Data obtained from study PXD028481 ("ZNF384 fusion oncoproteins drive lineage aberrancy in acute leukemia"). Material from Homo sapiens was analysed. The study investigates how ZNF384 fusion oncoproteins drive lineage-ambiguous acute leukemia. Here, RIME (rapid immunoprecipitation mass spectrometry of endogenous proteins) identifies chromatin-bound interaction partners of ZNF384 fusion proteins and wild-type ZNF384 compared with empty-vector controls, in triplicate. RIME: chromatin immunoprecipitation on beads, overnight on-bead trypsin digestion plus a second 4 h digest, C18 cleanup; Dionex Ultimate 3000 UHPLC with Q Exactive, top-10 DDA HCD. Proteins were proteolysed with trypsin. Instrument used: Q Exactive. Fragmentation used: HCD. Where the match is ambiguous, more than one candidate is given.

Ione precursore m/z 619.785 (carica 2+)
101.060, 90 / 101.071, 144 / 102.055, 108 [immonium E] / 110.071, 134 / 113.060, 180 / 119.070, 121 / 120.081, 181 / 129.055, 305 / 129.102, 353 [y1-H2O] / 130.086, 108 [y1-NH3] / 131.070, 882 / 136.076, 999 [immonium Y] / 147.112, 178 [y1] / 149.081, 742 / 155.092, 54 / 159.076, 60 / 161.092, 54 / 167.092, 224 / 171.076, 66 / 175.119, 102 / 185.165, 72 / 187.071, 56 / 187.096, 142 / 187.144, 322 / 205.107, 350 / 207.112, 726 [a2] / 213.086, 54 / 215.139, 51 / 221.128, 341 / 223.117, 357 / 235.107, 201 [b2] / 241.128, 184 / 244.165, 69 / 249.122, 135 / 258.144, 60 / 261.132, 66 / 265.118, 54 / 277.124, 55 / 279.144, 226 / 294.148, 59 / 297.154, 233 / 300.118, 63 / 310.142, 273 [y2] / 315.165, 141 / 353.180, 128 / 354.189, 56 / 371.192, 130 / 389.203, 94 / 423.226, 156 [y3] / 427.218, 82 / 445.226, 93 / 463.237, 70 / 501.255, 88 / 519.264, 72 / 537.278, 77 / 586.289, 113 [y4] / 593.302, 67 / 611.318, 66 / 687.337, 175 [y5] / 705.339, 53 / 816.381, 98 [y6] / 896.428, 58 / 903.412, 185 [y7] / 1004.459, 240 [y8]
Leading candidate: AYTSETYLM[Dioxidation]K [good, 90%]
Modified residues: dioxidation on M9 | Theoretical neutral mass: 1237.5537 Da | Explained intensity: 34% | Cleavages seen: 8 of 9 | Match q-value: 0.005 | Stretches of unproven order: A1-Y2